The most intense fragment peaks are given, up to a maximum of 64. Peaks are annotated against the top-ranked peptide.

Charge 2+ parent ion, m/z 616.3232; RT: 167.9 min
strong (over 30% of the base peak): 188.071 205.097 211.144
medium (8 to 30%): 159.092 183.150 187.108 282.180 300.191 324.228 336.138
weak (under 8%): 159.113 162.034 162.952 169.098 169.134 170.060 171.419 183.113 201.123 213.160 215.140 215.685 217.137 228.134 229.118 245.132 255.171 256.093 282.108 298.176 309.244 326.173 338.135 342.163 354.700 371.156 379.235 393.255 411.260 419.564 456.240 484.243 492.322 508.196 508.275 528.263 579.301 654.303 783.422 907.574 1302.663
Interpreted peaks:
mz,ion
205.097,y1 +W
336.138,y2 +M
371.156,b4
484.243,b5 +L
783.422,b8 +LSV
256.093,b3-H2O
282.180,int LSV-H2O
300.191,int LSV
324.228,int PLL
326.173,int DPL
411.260,int PLLS
159.092,immonium W
Putative peptide: ASDPLLSVLMW - toss-up; or ASDPLISVLMW - toss-up
These differ only by I and L, which have the same mass.

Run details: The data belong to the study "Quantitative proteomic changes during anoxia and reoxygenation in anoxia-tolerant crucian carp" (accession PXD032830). Tissue lysis, acetone precipitation, reduction and alkylation, trypsin digestion, ZipTip C18 cleanup; nano-LC on a 50 cm PepMap C18 column with a Q Exactive, data-dependent top-10 HCD, label-free quantification. Sample details: organism: Carassius carassius. Proteins were proteolysed with trypsin. Acquired on Q Exactive.